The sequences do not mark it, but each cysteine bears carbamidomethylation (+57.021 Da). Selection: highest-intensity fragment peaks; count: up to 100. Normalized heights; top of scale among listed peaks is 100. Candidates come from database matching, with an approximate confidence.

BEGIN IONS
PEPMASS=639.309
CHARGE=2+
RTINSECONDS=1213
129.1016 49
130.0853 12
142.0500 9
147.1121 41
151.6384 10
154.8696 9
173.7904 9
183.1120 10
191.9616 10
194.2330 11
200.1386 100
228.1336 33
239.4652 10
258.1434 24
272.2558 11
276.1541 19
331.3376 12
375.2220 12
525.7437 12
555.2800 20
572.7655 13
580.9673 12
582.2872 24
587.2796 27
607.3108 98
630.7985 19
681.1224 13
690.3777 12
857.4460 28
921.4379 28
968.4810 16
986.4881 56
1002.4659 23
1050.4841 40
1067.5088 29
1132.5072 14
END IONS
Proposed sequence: NLENM(+15.99)REVEK [0.99]
PTMs: oxidation on M5
Calculated mass: 1276.6082 Da
Intensity explained: 74%
Cleavages seen: 6 of 9
Organism: Flavobacterium johnsoniae
Ions assigned: 200.1386 -> a2; 607.3108 -> p-CH4SO^2; 986.4881 -> y8-CH4SO; 129.1016 -> y1-H2O; 147.1121 -> y1; 1050.4841 -> y8; 228.1336 -> b2; 1067.5088 -> b9-CH4SO; 921.4379 -> y7; 857.4460 -> y7-CH4SO; 582.2872 -> y9^2; 258.1434 -> y2-H2O; 1002.4659 -> b8; 630.7985 -> p-NH3^2; 276.1541 -> y2; 525.7437 -> y8^2; 375.2220 -> y3; 130.0853 -> y1-NH3

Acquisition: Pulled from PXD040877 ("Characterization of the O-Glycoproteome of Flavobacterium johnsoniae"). Taxon: Flavobacterium johnsoniae UW101. Sample details: strain: UW101; extract: SDS-PAGE gel bands, trypsin digest. Digested with trypsin. Acquired on Orbitrap Fusion Lumos.